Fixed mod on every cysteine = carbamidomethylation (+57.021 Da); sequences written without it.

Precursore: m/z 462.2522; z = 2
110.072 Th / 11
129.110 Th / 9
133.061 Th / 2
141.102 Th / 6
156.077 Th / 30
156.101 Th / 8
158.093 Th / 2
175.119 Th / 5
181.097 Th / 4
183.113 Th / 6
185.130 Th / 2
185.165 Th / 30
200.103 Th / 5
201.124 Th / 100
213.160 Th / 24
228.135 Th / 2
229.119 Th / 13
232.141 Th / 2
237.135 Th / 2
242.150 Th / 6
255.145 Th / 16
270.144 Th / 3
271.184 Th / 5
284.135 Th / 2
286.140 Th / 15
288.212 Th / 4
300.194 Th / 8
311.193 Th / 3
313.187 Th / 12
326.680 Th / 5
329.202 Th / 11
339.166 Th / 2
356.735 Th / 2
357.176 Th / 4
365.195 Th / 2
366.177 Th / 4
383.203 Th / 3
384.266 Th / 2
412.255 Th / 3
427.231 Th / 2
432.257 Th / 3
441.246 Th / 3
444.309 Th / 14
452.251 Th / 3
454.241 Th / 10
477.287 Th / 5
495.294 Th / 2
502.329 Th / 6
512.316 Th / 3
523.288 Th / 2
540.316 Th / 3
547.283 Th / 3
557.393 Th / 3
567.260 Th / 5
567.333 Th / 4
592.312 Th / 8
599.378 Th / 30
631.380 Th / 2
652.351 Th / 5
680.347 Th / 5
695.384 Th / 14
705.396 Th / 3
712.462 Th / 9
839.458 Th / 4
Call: DLGALAQVH
Est. probability: 0.50
Other candidates: DIGAIAQVH (prob. 0.50)
These differ only by I and L, which have the same mass.
Neutral mass: 922.490 Da
Fragment matches, taking the likeliest candidate:
m/z 110.072: imm. H
m/z 156.077: y1
m/z 185.130: int AL
m/z 200.103: int AQ
m/z 201.124: a2
m/z 228.135: int QV
m/z 229.119: b2
m/z 237.135: y2-H2O
m/z 242.150: int LGA
m/z 255.145: y2
m/z 286.140: b3
m/z 313.187: int LAQ
m/z 339.166: b4-H2O
m/z 357.176: b4
m/z 365.195: y3-H2O
m/z 366.177: y3-NH3
m/z 383.203: y3
m/z 412.255: int LAQV
m/z 452.251: b5-H2O
m/z 454.241: y4
m/z 523.288: b6-H2O
m/z 695.384: y7

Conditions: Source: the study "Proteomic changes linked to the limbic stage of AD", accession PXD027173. Taxon: Homo sapiens. Experimental condition: material: brain tissue, entorhinal cortex; clinical group: Alzheimer's disease (Braak stage III-IV); extract: NAS-d3 chemical acetylation, unenriched peptides (global proteome and acetylome). Protease used: trypsin. These are HCD spectra acquired on Q Exactive HF.